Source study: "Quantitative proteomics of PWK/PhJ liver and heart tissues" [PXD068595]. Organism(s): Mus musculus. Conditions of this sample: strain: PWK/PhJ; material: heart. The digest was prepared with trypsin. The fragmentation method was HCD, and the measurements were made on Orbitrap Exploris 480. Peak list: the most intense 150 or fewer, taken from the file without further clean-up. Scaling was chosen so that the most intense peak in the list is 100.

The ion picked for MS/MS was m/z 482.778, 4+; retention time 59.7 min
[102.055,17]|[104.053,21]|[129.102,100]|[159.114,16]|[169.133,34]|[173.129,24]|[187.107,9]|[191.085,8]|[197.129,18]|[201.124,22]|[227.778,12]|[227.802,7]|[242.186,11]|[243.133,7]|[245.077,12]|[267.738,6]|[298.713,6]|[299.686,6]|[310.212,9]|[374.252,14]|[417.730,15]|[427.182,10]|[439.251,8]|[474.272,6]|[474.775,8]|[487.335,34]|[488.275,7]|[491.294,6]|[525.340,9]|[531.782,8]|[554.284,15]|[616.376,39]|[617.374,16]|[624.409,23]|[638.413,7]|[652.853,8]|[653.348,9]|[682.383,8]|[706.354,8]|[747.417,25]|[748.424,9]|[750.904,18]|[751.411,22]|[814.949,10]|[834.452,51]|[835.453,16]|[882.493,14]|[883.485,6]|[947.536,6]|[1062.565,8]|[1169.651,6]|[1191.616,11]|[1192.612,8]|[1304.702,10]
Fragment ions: 102.055 [imm. E], 104.053 [imm. M], 129.102 [y1-H2O], 159.114 [a2], 169.133 [int. PV-CO], 173.129 [int. SL-CO], 187.107 [b2], 197.129 [int. PV], 201.124 [int. SL], 242.186 [int. LK], 243.133 [int. IE], 245.077 [int. ED], 299.686 [y5-H2O++], 310.212 [int. PVI], 374.252 [y3], 417.730 [y7++], 474.272 [y8++], 487.335 [y4], 491.294 [b9++], 525.340 [b5], 531.782 [y9++], 554.284 [int. PVIED], 616.376 [y5], 617.374 [y5 M+1], 624.409 [b6], 652.853 [y11++], 747.417 [y6], 748.424 [y6 M+1], 750.904 [y13++], 751.411 [y13++ M+1], 814.949 [y14++], 834.452 [y7], 835.453 [y7 M+1], 882.493 [b16-H2O++], 947.536 [y8], 1062.565 [y9], 1191.616 [y10], 1192.612 [y10 M+1], 1304.702 [y11]
Ranking:
1. VSLKPVIEDLSMELARK | 99%
Modified residues: none; Calculated mass: 1927.0812 Da; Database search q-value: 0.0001; Organism: Mus musculus